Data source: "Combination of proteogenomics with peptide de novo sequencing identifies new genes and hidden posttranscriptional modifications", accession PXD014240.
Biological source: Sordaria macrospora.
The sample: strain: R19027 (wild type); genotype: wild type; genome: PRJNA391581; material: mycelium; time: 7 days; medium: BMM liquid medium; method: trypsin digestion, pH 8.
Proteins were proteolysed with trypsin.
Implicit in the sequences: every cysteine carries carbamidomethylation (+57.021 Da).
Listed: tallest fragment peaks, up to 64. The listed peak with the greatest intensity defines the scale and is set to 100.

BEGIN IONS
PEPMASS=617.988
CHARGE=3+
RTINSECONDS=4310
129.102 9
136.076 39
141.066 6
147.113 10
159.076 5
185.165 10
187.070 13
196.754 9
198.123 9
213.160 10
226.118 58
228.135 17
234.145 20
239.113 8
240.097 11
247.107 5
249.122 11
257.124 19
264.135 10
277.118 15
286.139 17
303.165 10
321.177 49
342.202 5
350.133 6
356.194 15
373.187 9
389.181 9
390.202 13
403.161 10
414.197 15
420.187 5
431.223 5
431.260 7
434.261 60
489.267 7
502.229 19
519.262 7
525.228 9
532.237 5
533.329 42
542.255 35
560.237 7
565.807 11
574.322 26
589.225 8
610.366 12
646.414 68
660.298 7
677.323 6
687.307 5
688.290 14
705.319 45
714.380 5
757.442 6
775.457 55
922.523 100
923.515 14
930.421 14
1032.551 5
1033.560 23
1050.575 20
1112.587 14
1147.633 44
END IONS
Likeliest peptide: ADVQQYPQFELVLSSK (prob. 99%)
Chemical formula: C84H130N20O27 | Theoretical neutral mass: 1850.9414 Da | Matched intensity: 87% | Bond coverage: 14 of 15 | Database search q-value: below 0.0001 | Source protein: ubiquitinyl hydrolase 1 (SMACR_02643, A0A8S9A397) | Organism: Sordaria macrospora | Residues the ladder does not order: A1-D2
Peak annotations: y1-H2O = 129.102, imm(Y) = 136.076, y1 = 147.113, a2 = 159.076, LV-CO internal = 185.165, b2 = 187.070, PQ-CO internal = 198.123, LV internal = 213.160, PQ internal = 226.118, VQ internal = 228.135, y2 = 234.145, FE-CO internal = 249.122, QQ internal = 257.124, FE internal = 277.118, b3 = 286.139, y3-H2O = 303.165, y3 = 321.177, ELV internal = 342.202, VQQ internal = 356.194, PQF internal = 373.187, QYP internal = 389.181, FEL internal = 390.202, b4 = 414.197, QQY internal = 420.187, y4 = 434.261, FELV internal = 489.267, PQFE internal = 502.229, b5-NH3 = 525.228, y5 = 533.329, b5 = 542.255, y10-NH3++ = 565.807, y10++ = 574.322, y6 = 646.414, a6 = 677.323, b6-H2O = 687.307, b6-NH3 = 688.290, b6 = 705.319, PQFELV internal = 714.380, y7-H2O = 757.442, y7 = 775.457, y8 = 922.523, b8 = 930.421, y9-NH3 = 1033.560, y9 = 1050.575, y10 = 1147.633